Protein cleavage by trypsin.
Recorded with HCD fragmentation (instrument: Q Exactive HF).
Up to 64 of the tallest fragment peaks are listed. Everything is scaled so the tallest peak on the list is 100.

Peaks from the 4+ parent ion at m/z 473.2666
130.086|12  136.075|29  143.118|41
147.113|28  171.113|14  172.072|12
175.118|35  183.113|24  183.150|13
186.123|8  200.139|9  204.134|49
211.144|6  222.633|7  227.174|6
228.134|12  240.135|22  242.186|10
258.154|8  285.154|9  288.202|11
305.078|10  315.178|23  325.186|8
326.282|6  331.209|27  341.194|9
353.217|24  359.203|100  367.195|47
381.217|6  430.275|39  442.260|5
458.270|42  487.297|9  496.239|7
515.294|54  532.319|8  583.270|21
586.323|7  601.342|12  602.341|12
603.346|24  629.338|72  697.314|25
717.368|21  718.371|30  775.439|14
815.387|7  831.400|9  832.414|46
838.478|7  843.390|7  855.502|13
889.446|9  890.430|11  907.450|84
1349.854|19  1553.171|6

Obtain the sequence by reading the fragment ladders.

The precursor, m/z 473.2666 with charge state 4+, has neutral mass 1889.037 Da.

y series from the C-terminal end, starting value H2O + H+ (19.018):
y1 147.113: +128.095 = K
y2 204.134: +57.021 = G
y3 367.195: +163.061 = Y
y4 496.239: +129.044 = E
y5 583.270: +87.031 = S
y6 697.314: +114.044 = N
y8 907.450: +210.136 = possibly L/I + P
The gap from the last y ion to the whole peptide (MH+) is 982.59, which corresponds to an unresolved gap

b ladder (N-terminus first), start = proton (1.007):
b2 258.154: +257.147 = possibly E + K, or R + T
b3 359.203: +101.049 = T
b4 458.270: +99.067 = V
b5 515.294: +57.024 = G
b6 629.338: +114.044 = N
b8 855.502: +226.164 = maybe L/I + L/I

Across the two ladders, b 855.502 to the complement of y 907.450: 128.10 = K

Putting the steps together: <257.147>TVGN<226.164>K<210.136>NSEYGK. This is not a full sequence.

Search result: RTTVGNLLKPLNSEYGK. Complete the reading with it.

The gap of 257.147 is RT, calculated 257.149.
The gap of 226.164 is LL, calculated 226.168.
The gap of 210.136 is PL, calculated 210.137.
The whole peptide comes to 1889.037 Da, against 1889.037 measured.

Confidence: almost certain
Annotation: y1 147.113; y2 204.134; y3 367.195; y4 496.239; y5 583.270; y6 697.314; y8 907.450; b2 258.154; b3 359.203; b4 458.270; b5 515.294; b6 629.338; b8 855.502; y1-NH3 130.086; y2-H2O 186.123; y8-H2O 889.446; y8-NH3 890.430; b3-H2O 341.194; b8-NH3 838.478; b10-NH3^2 532.319; a3 331.209; a4 430.275; a5 487.297; a6 601.342; GN internal 172.072; PL-CO internal 183.150; NL-CO internal 200.139; PL internal 211.144; LL internal 227.174; NL internal 228.134; LK internal 242.186; GNL internal 285.154; PLN internal 325.186; immonium Y 136.075